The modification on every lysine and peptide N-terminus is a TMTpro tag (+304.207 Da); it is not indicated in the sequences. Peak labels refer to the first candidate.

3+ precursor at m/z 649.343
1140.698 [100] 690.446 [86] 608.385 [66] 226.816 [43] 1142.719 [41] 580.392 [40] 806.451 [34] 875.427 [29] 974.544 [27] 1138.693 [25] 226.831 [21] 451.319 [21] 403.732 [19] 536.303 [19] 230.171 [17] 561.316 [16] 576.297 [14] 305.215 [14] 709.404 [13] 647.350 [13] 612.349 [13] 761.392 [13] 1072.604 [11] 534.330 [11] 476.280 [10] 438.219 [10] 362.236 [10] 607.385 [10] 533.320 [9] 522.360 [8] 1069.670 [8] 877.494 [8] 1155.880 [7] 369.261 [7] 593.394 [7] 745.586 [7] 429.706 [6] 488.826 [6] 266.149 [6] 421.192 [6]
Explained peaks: y6 (612.35); y7 (709.40); y8 (806.45); y8++ (403.73); y9 (877.49); y10 (974.54); y11++ (536.30); b1 (362.24); b2 (476.28); b4 (647.35); b5 (761.39); b6 (875.43); int PPA (266.15); cleaved tag (305.22)
Likeliest peptide: GNGNNNPPAPPPPGSVR
Posterior probability: 99%
Calculated monoisotopic mass: 1945.0091 Da; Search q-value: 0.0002; From protein: Uncharacterized protein (Bd3062, Q6MIT6); Residues: 44-60; Protein's organism: Bdellovibrio bacteriovorus; Measured neutral mass: 1945.007 Da

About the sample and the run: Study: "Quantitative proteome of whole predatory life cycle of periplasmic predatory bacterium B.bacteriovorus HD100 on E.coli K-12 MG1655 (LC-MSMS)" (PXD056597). Taxonomy: Bdellovibrio bacteriovorus HD100. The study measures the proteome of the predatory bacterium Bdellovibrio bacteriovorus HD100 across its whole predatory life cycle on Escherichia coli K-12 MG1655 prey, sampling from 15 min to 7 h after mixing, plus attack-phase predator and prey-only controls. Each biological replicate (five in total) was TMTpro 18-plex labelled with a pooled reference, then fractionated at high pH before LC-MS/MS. Sample conditions: strain: HD100 and K-12 MG1655; material: cell pellet; genotype: wild type; medium: Ca/HEPES buffer. Digestion protease: trypsin. What were the spectra measured on? Orbitrap Fusion Lumos.